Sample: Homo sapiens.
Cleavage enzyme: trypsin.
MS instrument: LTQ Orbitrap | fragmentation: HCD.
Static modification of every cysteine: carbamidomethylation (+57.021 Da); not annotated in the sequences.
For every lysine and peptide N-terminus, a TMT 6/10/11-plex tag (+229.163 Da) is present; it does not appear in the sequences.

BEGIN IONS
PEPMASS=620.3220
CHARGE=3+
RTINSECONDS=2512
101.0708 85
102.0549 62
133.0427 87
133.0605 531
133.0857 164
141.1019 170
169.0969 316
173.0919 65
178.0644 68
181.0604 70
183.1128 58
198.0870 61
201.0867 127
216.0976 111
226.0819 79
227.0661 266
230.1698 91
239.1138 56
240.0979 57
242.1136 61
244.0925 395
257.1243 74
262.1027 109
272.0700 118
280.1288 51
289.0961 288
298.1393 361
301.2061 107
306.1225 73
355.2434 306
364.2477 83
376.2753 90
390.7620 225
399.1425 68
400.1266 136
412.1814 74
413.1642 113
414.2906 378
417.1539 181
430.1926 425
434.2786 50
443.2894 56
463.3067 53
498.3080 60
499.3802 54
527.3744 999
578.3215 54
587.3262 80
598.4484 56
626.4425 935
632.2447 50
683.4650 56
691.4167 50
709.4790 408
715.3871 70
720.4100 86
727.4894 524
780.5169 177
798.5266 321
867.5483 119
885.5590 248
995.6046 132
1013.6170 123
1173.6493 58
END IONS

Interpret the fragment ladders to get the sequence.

The precursor ion (m/z 620.3220, charge 3+) has a neutral mass of 1857.944 Da.

From the C-terminus, the y series, with water plus one proton (19.018) as its origin:
y1 133.0605: +114.0427 = N
y2 262.1027: +129.0422 = E
y4 430.1926: +168.0899 = possibly A + P
Last y ion to MH+: 1428.76 = unidentified residues

b-ion series, N-terminus onward, starting at 1.007 (a proton):
b1 301.2061: +300.1988 = A with the terminal +229.16
b2 414.2906: +113.0845 = L/I
b3 527.3744: +113.0838 = L/I
b4 626.4425: +99.0681 = V
b5 727.4894: +101.0469 = T
b6 798.5266: +71.0372 = A
b7 885.5590: +87.0324 = S
b8 1013.6170: +128.0580 = Q
b9 1173.6493: +160.0323 = C(+57.02)

From b 1173.6493, y 430.1926 and the neutral mass: 256.12 = a gap consistent with Q + Q

These steps get as far as ALLVTASQC(256.12 Da)(168.0899 Da)EN, leaving the gaps open. Mass does not tell L from I, so L stands for either.

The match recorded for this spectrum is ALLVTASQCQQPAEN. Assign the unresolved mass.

Gap 256.12 -> QQ (256.117)
Gap 168.0899 -> PA (168.090)
Calculated mass 1857.946 Da; observed 1857.944 Da.

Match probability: 0.99
Ions assigned:
- 133.0605: y1
- 262.1027: y2
- 430.1926: y4
- 301.2061: b1
- 414.2906: b2
- 527.3744: b3
- 626.4425: b4
- 727.4894: b5
- 798.5266: b6
- 885.5590: b7
- 1013.6170: b8
- 1173.6493: b9
- 244.0925: y2-H2O
- 412.1814: y4-H2O
- 413.1642: y4-NH3
- 709.4790: b5-H2O
- 780.5169: b6-H2O
- 867.5483: b7-H2O
- 995.6046: b8-H2O
- 499.3802: a3
- 598.4484: a4
- 141.1019: PA-CO internal
- 169.0969: PA internal
- 173.0919: TA internal
- 198.0870: SQ-H2O internal
- 201.0867: AE internal
- 216.0976: SQ internal
- 257.1243: QQ internal
- 280.1288: PAE-H2O internal
- 289.0961: QC internal
- 298.1393: PAE internal
- 417.1539: QCQ internal
- 101.0708: imm. Q
- 102.0549: imm. E
- 133.0427: imm. C(cam)
- 230.1698: cleaved tag